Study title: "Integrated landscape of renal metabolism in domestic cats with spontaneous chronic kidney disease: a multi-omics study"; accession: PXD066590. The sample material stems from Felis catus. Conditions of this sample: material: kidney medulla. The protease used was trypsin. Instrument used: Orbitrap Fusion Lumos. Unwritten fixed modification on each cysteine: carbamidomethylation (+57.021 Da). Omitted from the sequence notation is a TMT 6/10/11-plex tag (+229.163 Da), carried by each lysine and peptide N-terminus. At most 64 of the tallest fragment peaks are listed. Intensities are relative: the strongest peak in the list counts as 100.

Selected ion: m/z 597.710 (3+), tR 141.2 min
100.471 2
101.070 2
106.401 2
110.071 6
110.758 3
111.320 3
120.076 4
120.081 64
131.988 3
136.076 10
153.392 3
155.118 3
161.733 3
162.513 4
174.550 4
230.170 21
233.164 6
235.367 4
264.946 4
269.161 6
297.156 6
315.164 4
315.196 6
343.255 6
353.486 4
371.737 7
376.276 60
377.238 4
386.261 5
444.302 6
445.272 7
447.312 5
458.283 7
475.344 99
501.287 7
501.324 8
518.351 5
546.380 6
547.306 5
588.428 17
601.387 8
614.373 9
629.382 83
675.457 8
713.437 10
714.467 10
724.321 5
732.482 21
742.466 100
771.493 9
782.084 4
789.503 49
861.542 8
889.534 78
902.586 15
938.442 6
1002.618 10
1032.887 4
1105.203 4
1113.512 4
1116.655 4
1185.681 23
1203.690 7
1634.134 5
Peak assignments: y1 (376.28); y2 (475.34); y3 (588.43); y4 (675.46); y5 (732.48); y6 (789.50); y7 (902.59); b1 (343.26); b2 (444.30); b3 (501.32); b4 (629.38); b5 (742.47); b6 (889.53); b7 (1002.62); b9 (1116.66); b10 (1203.69); y5-H2O (714.47); y6-H2O (771.49); b10-H2O (1185.68); a4 (601.39); a6 (861.54); int. LGGS (315.16); imm Q (101.07); imm F (120.08); cleaved tag (230.17)
Potential peptides:
1. LTGQLFLGGSIVK (confidence 99%)
Elemental formula: C78[13C]8H145N17[15N]2O21; Explained intensity: 79%; Bond coverage: 12 of 12; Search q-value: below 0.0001; Species: Felis catus; Order not shown by the fragments: none